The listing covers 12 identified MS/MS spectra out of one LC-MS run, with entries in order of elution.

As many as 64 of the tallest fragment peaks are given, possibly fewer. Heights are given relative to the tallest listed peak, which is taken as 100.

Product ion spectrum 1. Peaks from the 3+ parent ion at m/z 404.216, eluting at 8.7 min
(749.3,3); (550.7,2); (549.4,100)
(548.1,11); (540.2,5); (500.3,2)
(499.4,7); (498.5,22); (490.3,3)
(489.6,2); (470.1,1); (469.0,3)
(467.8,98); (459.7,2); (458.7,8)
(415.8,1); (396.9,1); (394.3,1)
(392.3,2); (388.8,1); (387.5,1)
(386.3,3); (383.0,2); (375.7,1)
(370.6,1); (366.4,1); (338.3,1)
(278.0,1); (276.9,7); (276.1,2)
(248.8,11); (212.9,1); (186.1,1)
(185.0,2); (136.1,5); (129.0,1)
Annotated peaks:
Y immonium	136.1
y9-H2O++	458.7
y9++	467.8
y10-H2O++	540.2
y10++	549.4
y7+	749.3
Call: IYGKTEEATAK, probability 0.90
Cleavages seen: 3 of 10

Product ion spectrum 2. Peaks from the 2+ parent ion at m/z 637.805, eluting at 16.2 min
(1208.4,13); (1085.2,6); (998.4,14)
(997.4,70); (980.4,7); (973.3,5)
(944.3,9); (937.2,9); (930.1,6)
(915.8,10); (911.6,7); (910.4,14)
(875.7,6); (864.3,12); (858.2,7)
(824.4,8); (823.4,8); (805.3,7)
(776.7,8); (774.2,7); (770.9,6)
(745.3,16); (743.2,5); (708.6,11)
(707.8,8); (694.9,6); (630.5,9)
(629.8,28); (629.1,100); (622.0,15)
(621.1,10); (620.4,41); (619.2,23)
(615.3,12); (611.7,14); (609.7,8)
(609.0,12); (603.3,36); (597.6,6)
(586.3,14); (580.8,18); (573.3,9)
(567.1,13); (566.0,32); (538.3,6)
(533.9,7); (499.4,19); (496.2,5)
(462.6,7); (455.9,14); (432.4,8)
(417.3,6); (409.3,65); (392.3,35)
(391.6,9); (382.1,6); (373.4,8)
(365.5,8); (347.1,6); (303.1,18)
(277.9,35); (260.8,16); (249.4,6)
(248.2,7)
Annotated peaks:
b2+	277.9
y2+	303.1
b3-H2O+	347.1
y7++	455.9
y8++	499.4
y9++	580.8
prec-H2O++	629.1
y6-H2O+	805.3
y6+	823.4
y7+	910.4
y7+ iso1	911.6
a8+	944.3
y8-NH3+	980.4
y8+	997.4
y8+ iso1	998.4
Call: NYSSDYIEKR, probability 0.99
Cleavages seen: 5 of 9

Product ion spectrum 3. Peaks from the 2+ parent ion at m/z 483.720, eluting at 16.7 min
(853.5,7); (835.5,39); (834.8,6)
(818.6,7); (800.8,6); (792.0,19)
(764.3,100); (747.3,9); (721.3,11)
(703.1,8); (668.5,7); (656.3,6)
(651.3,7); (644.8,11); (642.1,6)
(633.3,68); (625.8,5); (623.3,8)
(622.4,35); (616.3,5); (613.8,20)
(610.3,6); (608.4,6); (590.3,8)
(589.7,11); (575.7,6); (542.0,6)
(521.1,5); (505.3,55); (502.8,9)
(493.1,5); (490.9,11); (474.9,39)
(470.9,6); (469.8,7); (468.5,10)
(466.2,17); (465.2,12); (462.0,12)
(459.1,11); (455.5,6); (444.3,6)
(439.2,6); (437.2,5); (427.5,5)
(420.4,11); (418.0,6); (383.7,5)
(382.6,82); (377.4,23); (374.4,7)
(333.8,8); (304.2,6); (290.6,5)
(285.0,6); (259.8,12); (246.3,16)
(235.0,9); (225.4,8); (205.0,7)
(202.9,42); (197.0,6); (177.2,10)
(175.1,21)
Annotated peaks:
y1+ or a2+	175.1
b2+	202.9
y2+	246.3
y3+	377.4
y6++	382.6
b4-H2O+	444.3
b4+	462.0
prec-H2O++	474.9
y4+	505.3
b5+	590.3
y5-NH3+	616.3
y5+	633.3
b6+	721.3
y6-NH3+	747.3
y6+	764.3
y7+	835.5
Call: MAMQQMAR, probability 0.99
Cleavages seen: 6 of 7

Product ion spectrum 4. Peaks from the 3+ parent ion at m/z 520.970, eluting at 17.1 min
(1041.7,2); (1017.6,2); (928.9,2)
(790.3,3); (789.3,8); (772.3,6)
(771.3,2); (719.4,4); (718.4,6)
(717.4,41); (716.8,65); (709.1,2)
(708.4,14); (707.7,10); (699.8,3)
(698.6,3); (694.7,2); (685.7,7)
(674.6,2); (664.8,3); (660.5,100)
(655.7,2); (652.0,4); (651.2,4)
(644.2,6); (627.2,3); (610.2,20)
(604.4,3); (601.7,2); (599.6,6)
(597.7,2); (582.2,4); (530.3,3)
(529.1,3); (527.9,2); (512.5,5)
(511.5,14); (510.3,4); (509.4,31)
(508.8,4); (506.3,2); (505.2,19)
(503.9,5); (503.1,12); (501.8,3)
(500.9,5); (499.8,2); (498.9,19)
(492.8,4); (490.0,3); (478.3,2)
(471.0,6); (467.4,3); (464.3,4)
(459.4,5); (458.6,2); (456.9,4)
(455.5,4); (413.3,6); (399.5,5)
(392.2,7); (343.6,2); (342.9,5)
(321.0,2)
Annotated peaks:
y3+	321.0
y4+	392.2
y5+	505.2
y5+ iso1	506.3
y12++	610.2
b6+	644.2
y13++	660.5
b14++ or y14-H2O++	707.7
y14++	716.8
b7+	772.3
y8+	789.3
y8+ iso1	790.3
Call: KLTSVDKANVLASSK, probability 0.99
Cleavages seen: 8 of 14

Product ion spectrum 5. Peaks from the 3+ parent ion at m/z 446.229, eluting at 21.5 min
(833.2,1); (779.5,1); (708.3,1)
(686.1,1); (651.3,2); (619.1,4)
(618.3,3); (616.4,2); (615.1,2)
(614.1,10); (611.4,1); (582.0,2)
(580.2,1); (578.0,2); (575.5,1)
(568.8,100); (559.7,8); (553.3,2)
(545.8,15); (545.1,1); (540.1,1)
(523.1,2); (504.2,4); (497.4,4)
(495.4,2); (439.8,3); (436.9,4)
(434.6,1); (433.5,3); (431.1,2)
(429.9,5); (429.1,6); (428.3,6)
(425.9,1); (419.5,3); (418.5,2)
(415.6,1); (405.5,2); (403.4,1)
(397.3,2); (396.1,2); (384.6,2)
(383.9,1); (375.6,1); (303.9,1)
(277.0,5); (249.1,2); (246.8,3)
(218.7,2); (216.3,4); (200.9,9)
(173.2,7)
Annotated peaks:
a2+	173.2
b2+	200.9
y7++	439.8
y8++	504.2
y9++	568.8
b10++	582.0
y10++	618.3
Call: TVEEVKAFEER, probability 0.99
Cleavages seen: 5 of 10

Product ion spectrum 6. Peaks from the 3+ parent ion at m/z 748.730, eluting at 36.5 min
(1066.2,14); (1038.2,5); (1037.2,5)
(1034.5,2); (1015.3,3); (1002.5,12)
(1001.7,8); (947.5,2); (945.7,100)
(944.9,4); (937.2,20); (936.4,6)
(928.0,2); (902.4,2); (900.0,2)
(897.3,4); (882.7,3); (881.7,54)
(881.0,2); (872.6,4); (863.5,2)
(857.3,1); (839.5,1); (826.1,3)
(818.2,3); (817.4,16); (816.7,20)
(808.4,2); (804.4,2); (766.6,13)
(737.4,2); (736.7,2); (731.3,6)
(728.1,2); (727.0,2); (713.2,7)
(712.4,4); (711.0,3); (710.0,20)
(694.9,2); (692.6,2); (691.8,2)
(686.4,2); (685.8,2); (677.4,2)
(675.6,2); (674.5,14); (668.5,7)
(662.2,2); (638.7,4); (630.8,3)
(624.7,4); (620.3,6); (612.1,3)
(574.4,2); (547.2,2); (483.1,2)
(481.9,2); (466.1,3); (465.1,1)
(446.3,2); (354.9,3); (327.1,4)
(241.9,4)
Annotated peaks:
y5+	547.2
y12++	674.5
y13++	710.0
y14++	766.6
y15++	816.7
y16++	881.7
y17++	945.7
y18++	1002.5
y9+	1034.5
y20++	1066.2
Call: LGAIQETLAAEITEEKTSPSR, probability 0.99
Cleavages seen: 10 of 20

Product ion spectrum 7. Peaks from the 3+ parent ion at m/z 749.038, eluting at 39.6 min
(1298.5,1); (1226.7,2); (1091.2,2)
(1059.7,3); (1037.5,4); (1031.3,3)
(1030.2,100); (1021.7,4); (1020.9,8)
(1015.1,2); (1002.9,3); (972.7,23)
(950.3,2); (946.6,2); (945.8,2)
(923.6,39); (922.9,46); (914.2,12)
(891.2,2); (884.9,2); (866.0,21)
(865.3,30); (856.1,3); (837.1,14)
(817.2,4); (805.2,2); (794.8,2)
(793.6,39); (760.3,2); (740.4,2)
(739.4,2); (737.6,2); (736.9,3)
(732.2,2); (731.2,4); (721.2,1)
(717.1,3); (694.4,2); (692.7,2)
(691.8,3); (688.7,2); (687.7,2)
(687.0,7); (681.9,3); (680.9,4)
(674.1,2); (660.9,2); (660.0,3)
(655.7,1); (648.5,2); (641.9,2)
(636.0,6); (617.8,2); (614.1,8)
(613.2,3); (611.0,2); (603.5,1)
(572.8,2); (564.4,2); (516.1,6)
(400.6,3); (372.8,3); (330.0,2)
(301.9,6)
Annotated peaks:
b3+	301.9
b5+	516.1
y11++	614.1
b7+	660.0
b7+ iso1	660.9
y19+++	687.0
y14++	793.6
y15++	837.1
y16++	865.3
y17-H2O++ or y17-NH3++	914.2
y17++	922.9
y18++	972.7
y19-H2O++	1020.9
y19++	1030.2
Call: SVDVDGSPFDIGGGHFLDVRR, probability 0.90
Cleavages seen: 7 of 20

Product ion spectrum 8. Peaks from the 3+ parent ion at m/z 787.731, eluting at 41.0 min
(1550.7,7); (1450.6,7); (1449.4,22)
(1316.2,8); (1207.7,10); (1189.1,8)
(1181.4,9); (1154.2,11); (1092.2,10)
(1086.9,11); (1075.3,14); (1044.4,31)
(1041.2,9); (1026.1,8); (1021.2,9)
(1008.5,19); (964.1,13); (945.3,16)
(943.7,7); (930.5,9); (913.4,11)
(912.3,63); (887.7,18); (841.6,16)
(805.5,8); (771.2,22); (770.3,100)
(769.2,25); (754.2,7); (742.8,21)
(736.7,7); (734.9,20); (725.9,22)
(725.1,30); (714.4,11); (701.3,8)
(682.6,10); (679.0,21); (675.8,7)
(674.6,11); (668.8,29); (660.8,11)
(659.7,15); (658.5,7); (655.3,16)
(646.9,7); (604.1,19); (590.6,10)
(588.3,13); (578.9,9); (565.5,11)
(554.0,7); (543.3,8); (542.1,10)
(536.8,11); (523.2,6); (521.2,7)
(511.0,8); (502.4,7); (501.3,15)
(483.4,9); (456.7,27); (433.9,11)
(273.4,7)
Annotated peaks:
y8++	456.7
b8++	511.0
y9++	521.2
y5+	588.3
b9++	604.1
b11++	725.1
b14++	887.7
y8+	912.3
y8+ iso1	913.4
b8+	1021.2
y9+	1041.2
y17++	1075.3
b11+	1449.4
Call: LVHC[Carbamidomethyl]SNFYWIEPQVQLAEK, probability 0.90
Cleavages seen: 6 of 18

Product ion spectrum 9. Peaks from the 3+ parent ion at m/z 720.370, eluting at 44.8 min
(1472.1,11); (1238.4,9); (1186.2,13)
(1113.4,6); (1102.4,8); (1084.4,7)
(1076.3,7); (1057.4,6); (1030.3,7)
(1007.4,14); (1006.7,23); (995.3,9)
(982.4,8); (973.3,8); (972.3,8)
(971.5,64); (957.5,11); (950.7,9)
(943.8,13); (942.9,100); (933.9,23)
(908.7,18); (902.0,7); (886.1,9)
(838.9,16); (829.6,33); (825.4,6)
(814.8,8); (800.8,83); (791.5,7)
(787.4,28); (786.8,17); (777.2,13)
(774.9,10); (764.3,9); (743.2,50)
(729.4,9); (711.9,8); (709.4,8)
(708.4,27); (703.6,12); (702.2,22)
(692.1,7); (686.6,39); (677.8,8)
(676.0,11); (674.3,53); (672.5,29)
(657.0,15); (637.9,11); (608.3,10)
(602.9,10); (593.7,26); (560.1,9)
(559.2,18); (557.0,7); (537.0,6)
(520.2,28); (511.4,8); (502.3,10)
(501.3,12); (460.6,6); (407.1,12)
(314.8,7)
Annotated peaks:
b5+	511.4
b10-H2O++	520.2
y6+	559.2
b11++	593.7
y11-H2O++	608.3
y7+	674.3
b12-H2O++	677.8
b12++	686.6
y13++	703.6
b13++	743.2
y8+	787.4
b14++	800.8
b8+	825.4
b15++	829.6
b17-H2O++	933.9
b17++	942.9
y18-H2O++	957.5
b18++	971.5
b19++	1006.7
b10+	1057.4
y10-H2O+	1084.4
y10+	1102.4
Call: RAVALENATMEWIDGNLGAK, probability 0.99
Cleavages seen: 12 of 19

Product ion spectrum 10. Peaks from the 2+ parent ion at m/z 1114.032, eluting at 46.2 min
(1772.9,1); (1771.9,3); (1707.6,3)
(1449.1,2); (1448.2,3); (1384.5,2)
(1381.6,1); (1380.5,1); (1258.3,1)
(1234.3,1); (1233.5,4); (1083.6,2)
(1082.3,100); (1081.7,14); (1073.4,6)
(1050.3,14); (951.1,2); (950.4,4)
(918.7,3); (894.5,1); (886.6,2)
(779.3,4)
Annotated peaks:
y7+	779.3
y15++	886.6
y16++	950.4
y18-NH3++	1050.3
b9-H2O+	1073.4
y11+	1233.5
y11+ iso1	1234.3
y15+	1771.9
y15+ iso1	1772.9
Call: [Gln->pyro-Glu]-QTDKPFM[Oxidation]M[Oxidation]PIEDVFSITGR, probability 0.90
Cleavages seen: 4 of 18

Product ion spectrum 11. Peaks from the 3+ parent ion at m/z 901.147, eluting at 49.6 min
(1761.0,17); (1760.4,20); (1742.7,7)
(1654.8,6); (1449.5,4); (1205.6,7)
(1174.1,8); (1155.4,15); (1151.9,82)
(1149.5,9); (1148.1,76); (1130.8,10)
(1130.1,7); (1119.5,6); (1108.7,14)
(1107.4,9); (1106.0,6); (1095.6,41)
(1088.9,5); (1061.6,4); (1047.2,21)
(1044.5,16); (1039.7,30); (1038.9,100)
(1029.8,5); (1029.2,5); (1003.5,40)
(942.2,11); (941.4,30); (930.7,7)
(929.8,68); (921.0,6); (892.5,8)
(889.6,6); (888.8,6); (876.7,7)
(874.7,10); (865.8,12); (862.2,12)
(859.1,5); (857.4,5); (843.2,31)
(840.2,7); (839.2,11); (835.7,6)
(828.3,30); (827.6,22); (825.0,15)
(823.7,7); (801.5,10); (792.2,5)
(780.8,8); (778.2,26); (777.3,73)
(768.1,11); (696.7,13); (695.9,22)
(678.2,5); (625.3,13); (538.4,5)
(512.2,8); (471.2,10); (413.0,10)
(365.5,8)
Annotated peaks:
y8++	471.2
b5+	512.2
b6+	625.3
b7-H2O+	678.2
y14-H2O++ or y21+++	768.1
y14++	777.3
y22+++	801.5
y15++	828.3
y23+++	839.2
b8+	843.2
y17++	929.8
y8+	941.4
y8+ iso1	942.2
y18++	1003.5
b10-H2O+	1029.2
y19-H2O++	1029.8
y19++	1038.9
b10+	1047.2
y20++	1095.6
b11+	1148.1
y21++	1151.9
y10+	1155.4
b12+	1205.6
y15+	1654.8
b17-H2O+	1742.7
Call: ADLVLLAM[Oxidation]GFTGPEDTIPDELALKR, probability 0.90
Cleavages seen: 12 of 24

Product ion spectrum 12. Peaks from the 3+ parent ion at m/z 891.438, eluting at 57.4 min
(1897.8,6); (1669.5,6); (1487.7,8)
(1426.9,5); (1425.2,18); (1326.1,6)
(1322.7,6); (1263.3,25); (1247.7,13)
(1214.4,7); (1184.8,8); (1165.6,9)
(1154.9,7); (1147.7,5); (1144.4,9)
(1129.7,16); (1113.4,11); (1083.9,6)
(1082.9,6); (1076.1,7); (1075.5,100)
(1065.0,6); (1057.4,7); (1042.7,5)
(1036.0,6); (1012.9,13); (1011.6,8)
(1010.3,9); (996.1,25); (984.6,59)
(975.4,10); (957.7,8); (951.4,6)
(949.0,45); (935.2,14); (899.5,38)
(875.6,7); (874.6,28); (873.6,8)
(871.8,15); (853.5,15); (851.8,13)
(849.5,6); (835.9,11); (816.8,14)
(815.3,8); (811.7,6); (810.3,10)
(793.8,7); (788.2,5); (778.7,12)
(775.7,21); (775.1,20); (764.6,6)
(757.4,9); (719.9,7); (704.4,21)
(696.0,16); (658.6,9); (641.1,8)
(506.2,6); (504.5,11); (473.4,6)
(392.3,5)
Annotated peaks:
y4+	504.5
y6+	704.4
y7-H2O+	757.4
y7+	775.7
y8+	874.6
y8+ iso1	875.6
b16++	899.5
b17++	949.0
a9+ or b18++	984.6
y11+	1247.7
b17+	1897.8
Call: [Gln->pyro-Glu]-QLPALDDEFAKDVDEEVASLDELK, probability 0.90
Cleavages seen: 5 of 23

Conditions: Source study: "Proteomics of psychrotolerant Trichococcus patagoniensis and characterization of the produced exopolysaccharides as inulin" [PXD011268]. Taxon: Trichococcus patagoniensis. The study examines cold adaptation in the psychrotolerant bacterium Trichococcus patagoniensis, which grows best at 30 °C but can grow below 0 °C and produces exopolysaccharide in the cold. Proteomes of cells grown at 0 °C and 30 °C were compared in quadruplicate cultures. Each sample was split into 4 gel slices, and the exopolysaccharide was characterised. Experimental condition: strain: DSM 18806T; material: cells; treatment: growth at 30 °C; extract: French press lysate, in-gel tryptic digest; fraction: gel slice b. Digestion was done with trypsin. The measurements used LTQ Orbitrap as the mass spectrometer and CID for fragmentation. Fragments were measured at unit resolution, so match them within 0.5 m/z.